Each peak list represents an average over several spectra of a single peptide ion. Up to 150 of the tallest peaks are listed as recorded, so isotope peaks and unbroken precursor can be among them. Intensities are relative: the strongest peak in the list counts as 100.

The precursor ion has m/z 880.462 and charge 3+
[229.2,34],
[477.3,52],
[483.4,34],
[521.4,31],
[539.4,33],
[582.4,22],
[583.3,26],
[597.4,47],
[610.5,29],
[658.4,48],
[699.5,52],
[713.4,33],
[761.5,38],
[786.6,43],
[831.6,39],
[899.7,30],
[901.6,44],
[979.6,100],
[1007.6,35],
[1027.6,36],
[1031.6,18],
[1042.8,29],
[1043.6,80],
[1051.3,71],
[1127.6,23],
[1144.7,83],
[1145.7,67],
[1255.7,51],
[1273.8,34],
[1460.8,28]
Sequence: SAGPIIAPWNNFVQTGLIYNAHGAK (good, 90%)
PTMs: none; Formula: C122H183N33O33; Calculated monoisotopic mass: 2638.3656 Da; Intensity explained: 47%; Residues the ladder does not order: S1-I6, P8-W9, N11-Q14, G16-Y19, A21-K25
Annotated peaks: y5 at 483.4, b6-18 at 521.4, b6 at 539.4, a7 at 582.4, y16(3+) at 583.3, y6 at 597.4, b7 at 610.5, b10 at 1007.6, y19-17(2+) at 1042.8, y10 at 1043.6, y19(2+) at 1051.3, y11-17 at 1127.6, y11 at 1144.7, y11 iso1 at 1145.7

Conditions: Sample: Zea mays. Fragmentation by HCD. Fragment tolerance: 0.5 m/z.